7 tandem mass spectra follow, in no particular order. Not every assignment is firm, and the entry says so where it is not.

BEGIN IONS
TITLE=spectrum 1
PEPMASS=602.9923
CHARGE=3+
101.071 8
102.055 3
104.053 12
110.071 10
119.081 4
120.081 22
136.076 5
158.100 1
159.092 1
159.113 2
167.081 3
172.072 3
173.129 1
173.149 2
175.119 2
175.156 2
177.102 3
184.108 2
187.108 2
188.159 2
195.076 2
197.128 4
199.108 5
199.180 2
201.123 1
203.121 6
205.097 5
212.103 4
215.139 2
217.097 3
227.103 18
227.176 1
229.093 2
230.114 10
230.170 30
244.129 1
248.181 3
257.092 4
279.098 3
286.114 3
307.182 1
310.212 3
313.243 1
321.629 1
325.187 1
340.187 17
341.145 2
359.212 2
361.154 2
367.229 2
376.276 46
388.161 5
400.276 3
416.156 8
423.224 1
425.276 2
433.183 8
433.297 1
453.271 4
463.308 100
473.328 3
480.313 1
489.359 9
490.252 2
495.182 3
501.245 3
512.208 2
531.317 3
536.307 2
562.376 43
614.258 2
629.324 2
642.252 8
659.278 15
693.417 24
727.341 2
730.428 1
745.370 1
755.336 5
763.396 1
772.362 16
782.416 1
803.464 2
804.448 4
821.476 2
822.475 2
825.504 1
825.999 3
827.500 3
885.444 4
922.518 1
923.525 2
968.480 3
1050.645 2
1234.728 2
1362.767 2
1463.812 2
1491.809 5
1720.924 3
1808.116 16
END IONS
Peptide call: FGGGNPELLTQMVSK(tmt)
Reliability: 99%
Other contenders: none
Precursor error: +0.1 ppm; Share of listed intensity explained: 74%; Bonds covered: 10 of 14
Ions assigned: imm. Q = 101.071 | imm. E = 102.055 | imm. M = 104.053 | imm. F = 120.081 | int(VS-CO) = 159.113 | int(GN) = 172.072 | a2 = 177.102 | int(NP-CO) = 184.108 | int(VS) = 187.108 | int(LT-H2O) = 197.128 | int(PE-CO) = 199.108 | int(LL-CO) = 199.180 | b2 = 205.097 | int(NP) = 212.103 | int(LT) = 215.139 | int(PE) = 227.103 | int(LL) = 227.176 | int(GGN) = 229.093 | int(TQ) = 230.114 | cleaved tag = 230.170 | int(GGGN) = 286.114 | int(PEL) = 340.187 | int(NPE) = 341.145 | int(TQM) = 361.154 | y1 = 376.276 | b5-NH3 = 416.156 | b5 = 433.183 | int(PELL) = 453.271 | y2 = 463.308 | y3 = 562.376 | b7-NH3 = 642.252 | b7 = 659.278 | y4 = 693.417 | b8-NH3 = 755.336 | b8 = 772.362 | y5-H2O = 803.464 | y5-NH3 = 804.448 | y5 = 821.476 | b9 = 885.444 | y6 = 922.518 | b10-H2O = 968.480

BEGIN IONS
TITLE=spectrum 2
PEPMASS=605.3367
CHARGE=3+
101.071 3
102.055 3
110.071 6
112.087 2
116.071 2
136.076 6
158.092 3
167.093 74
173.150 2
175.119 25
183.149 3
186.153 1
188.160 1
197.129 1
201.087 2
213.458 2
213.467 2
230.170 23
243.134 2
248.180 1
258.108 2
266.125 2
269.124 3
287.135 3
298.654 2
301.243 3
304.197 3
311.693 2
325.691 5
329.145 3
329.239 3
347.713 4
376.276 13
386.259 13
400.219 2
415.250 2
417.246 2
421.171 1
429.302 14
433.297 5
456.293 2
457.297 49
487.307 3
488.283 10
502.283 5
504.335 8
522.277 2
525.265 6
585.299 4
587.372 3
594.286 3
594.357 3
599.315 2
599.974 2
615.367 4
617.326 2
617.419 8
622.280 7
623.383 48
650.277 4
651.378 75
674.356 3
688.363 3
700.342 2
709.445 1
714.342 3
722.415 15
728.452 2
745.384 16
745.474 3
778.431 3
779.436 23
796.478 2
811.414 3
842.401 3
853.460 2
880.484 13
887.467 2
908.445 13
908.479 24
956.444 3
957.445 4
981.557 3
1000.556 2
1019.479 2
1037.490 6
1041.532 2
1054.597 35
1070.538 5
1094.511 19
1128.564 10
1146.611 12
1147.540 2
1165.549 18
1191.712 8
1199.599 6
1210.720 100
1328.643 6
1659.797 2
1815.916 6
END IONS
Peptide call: GRELEEQNLQLQK(tmt)
Reliability: 90%
Other contenders: none
Precursor error: -0.8 ppm; Share of listed intensity explained: 9%; Bonds covered: 8 of 12
Ions assigned: imm. Q = 101.071 | imm. E = 102.055 | imm. R-NH3 = 112.087 | cleaved tag = 230.170 | y1 = 376.276 | y2-NH3 = 487.307 | y2 = 504.335 | b5 = 585.299 | y3 = 617.419 | b6 = 714.342 | y4-NH3 = 728.452 | y4 = 745.474 | b7 = 842.401 | b8 = 956.444

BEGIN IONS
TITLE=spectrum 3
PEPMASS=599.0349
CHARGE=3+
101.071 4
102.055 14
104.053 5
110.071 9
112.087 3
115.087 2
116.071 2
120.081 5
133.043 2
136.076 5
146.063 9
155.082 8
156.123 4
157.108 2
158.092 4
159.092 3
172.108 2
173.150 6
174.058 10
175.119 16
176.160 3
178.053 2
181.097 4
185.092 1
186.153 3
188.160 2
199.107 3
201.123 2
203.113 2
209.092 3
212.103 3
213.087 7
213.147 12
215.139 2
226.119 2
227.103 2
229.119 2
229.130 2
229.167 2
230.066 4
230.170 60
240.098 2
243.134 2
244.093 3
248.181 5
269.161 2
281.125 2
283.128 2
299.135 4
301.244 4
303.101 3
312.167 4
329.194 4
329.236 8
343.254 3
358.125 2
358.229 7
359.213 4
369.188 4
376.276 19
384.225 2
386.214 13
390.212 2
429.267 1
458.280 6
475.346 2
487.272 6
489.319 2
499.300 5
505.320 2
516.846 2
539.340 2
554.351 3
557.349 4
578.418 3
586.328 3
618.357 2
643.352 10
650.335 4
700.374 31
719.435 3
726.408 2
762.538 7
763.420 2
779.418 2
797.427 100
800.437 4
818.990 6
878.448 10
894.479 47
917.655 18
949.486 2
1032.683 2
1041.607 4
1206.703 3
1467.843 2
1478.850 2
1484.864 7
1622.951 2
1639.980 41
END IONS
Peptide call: (tmt)-QEYLDAIK(tmt)K(tmt)
Reliability: 85%
Other contenders: something else (15%)
Precursor error: -1.7 ppm; Share of listed intensity explained: 23%; Bonds covered: 7 of 8
Ions assigned: imm. Q = 101.071 | imm. E = 102.055 | imm. Y = 136.076 | cleaved tag = 230.170 | b1 = 358.229 | y1 = 376.276 | b2 = 487.272 | y5++ = 516.846 | b3 = 650.335 | y8++ = 719.435 | b4 = 763.420 | b5 = 878.448 | y4 = 917.655 | b6 = 949.486 | y5 = 1032.683

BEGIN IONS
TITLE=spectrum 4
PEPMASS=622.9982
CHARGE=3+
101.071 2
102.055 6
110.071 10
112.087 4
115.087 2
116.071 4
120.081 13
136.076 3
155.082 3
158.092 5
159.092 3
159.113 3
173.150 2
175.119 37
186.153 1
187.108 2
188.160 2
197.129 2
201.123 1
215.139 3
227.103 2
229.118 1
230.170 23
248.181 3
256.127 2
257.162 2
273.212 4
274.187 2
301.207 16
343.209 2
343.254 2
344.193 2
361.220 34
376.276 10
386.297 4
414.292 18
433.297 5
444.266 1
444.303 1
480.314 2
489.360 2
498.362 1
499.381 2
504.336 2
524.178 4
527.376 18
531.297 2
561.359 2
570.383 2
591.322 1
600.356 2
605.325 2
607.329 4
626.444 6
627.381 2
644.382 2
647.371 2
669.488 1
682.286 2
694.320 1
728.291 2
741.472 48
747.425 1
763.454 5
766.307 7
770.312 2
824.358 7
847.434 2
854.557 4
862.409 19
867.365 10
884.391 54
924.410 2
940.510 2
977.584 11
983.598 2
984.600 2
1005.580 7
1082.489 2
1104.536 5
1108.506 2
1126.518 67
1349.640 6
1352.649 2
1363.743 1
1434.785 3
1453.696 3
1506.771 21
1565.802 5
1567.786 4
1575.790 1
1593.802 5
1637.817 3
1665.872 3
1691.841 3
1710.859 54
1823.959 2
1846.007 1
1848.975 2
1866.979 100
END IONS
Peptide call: (tmt)-AILVDLEPGTMDSVR, carrying a sodium ion in place of a proton (+21.982 Da) at an undetermined site
Reliability: 90%
Other contenders: none
Ions assigned: imm. E = 102.055 | imm. R-NH3 = 112.087 | int(PG) = 155.082 | y1-NH3 = 158.092 | int(SV-CO) = 159.113 | y1 = 175.119 | int(SV) = 187.108 | int(DL-CO) = 201.123 | int(EP) = 227.103 | int(DL) = 229.118 | cleaved tag = 230.170 | int(PGT) = 256.127 | y2-NH3 = 257.162 | a1 = 273.212 | y2 = 274.187 | b1 = 301.207 | y3-H2O = 343.209 | y3-NH3 = 344.193 | y3 = 361.220 | a2 = 386.297 | b2 = 414.292 | a3 = 499.381 | int(PGTMD(na)) = 524.178 | b3 = 527.376 | b4 = 626.444 | b5 = 741.472 | y7-NH3 = 770.312 | b6 = 854.557 | y8-NH3 = 867.365 | y8 = 884.391 | b7 = 983.598 | b7 isotope = 984.600 | y10-H2O = 1108.506 | y10 = 1126.518 | y13 = 1453.696 | b12 = 1506.771 | a13 = 1565.802 | b13-H2O = 1575.790 | b13 = 1593.802 | p = 1866.979

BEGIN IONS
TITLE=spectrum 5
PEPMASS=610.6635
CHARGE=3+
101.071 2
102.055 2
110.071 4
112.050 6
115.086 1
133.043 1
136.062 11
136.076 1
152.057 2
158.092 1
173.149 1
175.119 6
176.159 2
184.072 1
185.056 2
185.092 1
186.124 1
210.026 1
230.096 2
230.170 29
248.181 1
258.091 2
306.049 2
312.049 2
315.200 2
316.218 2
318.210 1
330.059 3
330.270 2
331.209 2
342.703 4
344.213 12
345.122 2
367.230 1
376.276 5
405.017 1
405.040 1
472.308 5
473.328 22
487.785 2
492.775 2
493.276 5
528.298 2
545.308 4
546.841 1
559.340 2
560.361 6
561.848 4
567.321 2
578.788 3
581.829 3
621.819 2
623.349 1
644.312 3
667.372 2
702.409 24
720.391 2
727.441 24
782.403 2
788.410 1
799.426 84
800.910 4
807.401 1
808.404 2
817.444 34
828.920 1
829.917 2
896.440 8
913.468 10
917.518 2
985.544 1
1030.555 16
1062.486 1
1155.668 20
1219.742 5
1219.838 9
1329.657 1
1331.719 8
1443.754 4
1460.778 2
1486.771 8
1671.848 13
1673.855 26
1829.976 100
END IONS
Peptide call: (tmt)-NPSRN(deam)NVPC(cam)SPK(tmt) at M+1
Reliability: 90%
Other contenders: none
Share of listed intensity explained: 40%; Bonds covered: 10 of 11
Ions assigned: imm. C(cam) = 133.043 | cleaved tag = 230.170 | a1 = 316.218 | b4++ = 342.703 | b1 = 344.213 | int(PC(cam)S) = 345.122 | y1 = 376.276 | y2 = 473.328 | b3 = 528.298 | y3 = 560.361 | b4-NH3 = 667.372 | y4 = 720.391 | b5-NH3 = 782.403 | b5 = 799.426 | y5 = 817.444 | b6-NH3 = 896.440 | b6 = 913.468 | y7 = 1030.555

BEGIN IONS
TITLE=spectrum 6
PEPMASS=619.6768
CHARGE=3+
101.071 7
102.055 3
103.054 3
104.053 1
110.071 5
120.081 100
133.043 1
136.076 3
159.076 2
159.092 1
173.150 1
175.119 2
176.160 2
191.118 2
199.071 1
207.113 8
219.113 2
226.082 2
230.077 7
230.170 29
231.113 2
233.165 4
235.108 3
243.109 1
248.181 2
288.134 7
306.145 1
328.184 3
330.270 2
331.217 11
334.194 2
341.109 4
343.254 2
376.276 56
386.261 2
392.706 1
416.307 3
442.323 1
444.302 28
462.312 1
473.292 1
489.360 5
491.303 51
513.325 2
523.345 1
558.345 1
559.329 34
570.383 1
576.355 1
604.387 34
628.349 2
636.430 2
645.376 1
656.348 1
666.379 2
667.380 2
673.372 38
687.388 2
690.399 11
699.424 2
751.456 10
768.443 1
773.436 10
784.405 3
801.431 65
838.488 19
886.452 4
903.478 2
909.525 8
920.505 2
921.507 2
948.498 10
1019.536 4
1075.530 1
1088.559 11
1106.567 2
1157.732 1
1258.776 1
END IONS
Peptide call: (tmt)-TLN(deam)NQFASFIDK(tmt)
Reliability: 80%
Other contenders: (tmt)-TLNN(deam)QFASFIDK(tmt) (15%)
Ions assigned (best match): imm. Q = 101.071 | imm. F = 120.081 | int(AS) = 159.076 | int(FA-CO) = 191.118 | int(SF-CO) = 207.113 | int(FA) = 219.113 | int(N(deam)N) = 230.077 | cleaved tag = 230.170 | int(SF) = 235.108 | int(NQ) = 243.109 | int(FAS-H2O) = 288.134 | int(FAS) = 306.145 | b1 = 331.217 | y1 = 376.276 | a2 = 416.307 | b2 = 444.302 | y2-H2O = 473.292 | y2 = 491.303 | b3 = 559.329 | y3 = 604.387 | a4 = 645.376 | b4-NH3 = 656.348 | b4 = 673.372 | y4 = 751.456 | a5 = 773.436 | b5-NH3 = 784.405 | b5 = 801.431 | y5 = 838.488 | y6 = 909.525 | a6 = 920.505 | a6 isotope = 921.507 | b6 = 948.498 | b7 = 1019.536 | b8-H2O = 1088.559 | b8 = 1106.567

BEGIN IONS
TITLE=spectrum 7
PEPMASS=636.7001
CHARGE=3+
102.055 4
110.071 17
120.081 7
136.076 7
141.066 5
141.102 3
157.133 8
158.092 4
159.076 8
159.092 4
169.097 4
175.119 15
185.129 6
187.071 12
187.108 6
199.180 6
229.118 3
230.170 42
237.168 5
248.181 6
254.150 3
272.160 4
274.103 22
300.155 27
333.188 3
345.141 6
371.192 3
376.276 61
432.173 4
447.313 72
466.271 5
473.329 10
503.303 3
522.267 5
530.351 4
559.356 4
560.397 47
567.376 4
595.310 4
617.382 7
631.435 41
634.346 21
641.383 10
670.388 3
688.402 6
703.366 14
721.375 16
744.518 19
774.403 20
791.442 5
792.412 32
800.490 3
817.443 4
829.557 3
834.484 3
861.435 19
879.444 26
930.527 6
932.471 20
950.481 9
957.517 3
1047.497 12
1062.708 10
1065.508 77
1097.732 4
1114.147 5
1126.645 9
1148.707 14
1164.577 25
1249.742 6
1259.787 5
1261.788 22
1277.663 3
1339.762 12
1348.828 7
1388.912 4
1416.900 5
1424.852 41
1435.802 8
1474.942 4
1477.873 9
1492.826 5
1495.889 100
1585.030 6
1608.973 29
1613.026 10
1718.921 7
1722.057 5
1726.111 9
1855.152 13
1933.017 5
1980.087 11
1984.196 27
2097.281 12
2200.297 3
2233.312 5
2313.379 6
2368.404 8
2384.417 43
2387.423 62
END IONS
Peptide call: (tmt)-VSSMSASADVLALAK(tmt)
Reliability: 99%
Other contenders: none
Precursor error: -1.0 ppm; Share of listed intensity explained: 44%; Bonds covered: 13 of 14
Ions assigned: cleaved tag = 230.170 | int(SAD) = 274.103 | int(ASAD) = 345.141 | y1 = 376.276 | y2 = 447.313 | b3 = 503.303 | y3 = 560.397 | y4 = 631.435 | b4 = 634.346 | b5-H2O = 703.366 | b5 = 721.375 | y5 = 744.518 | b6-H2O = 774.403 | b6 = 792.412 | b7-H2O = 861.435 | b7 = 879.444 | b8-H2O = 932.471 | b8 = 950.481 | b9-H2O = 1047.497 | b9 = 1065.508 | b10 = 1164.577 | b11 = 1277.663 | y13 = 1492.826

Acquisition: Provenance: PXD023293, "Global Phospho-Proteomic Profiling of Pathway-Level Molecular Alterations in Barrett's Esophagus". The sample was taken from Homo sapiens. The enzyme used for digestion was trypsin. What were the spectra measured on? Q Exactive HF-X. The software merged each recognised isotope cluster into one peak at charge 1.